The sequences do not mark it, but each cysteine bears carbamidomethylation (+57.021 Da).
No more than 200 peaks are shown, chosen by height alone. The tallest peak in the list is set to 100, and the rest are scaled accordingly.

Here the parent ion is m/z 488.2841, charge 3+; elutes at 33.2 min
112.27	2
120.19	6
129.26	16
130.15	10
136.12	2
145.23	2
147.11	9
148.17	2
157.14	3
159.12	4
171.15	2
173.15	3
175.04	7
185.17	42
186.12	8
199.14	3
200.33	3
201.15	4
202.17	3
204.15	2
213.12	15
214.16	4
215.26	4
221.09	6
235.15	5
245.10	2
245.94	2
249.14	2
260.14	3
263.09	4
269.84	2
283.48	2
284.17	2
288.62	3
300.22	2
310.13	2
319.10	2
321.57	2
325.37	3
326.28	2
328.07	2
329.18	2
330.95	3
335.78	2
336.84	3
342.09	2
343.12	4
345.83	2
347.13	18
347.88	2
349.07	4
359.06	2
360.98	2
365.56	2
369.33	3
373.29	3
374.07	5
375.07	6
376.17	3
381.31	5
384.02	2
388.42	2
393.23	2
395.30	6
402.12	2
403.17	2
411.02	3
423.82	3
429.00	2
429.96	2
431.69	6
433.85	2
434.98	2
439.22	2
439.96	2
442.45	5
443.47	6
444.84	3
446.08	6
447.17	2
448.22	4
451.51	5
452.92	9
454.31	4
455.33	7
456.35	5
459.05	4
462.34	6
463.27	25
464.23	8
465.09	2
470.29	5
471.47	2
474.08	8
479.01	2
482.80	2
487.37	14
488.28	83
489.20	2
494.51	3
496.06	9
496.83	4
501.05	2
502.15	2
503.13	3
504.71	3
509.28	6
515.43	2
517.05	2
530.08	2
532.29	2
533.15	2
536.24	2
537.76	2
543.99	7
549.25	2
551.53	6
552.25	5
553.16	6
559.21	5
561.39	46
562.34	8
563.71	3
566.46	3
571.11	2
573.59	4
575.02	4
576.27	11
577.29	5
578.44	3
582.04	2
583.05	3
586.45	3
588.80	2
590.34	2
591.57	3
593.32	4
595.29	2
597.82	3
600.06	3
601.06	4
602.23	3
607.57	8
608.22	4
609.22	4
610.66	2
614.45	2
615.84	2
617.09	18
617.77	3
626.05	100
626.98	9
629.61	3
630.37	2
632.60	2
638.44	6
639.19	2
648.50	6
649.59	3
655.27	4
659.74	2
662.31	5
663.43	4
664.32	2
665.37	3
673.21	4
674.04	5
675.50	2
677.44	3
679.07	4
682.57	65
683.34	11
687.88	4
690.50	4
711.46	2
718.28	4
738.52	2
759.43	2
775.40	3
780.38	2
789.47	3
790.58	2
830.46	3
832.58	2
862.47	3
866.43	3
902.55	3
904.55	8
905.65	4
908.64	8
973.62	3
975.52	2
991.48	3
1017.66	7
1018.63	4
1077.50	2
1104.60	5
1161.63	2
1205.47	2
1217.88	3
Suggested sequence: VLEGRPHIVDSIK
Estimated probability: 99%
Could also be: none in contention
Modified residues: none | Monoisotopic mass: 1461.8304 Da | Mass error: +0.1 ppm | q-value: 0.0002 | Observed mass: 1461.830 Da | Order taken from the database: E3-R5, P6-H7
Labelled peaks: y1-H2O at 129.26, y1 at 147.11, a2 at 185.17, b2 at 213.12, y2 at 260.14, y3 at 347.13, y4 at 462.34, y5 or y10^2 at 561.39, y11-H2O^2 at 617.09, y11^2 at 626.05, y12^2 at 682.57, b7 at 789.47, b8 at 902.55, y8 at 908.64

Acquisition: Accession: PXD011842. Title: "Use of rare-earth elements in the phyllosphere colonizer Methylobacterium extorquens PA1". Source organism: Methylorubrum extorquens PA1. The sample: strain: PA1; material: bacterial cells. Proteins were proteolysed with trypsin. Fragmentation: HCD; instrument: Orbitrap Fusion. Fragments were measured at unit resolution, so match them within 0.5 m/z.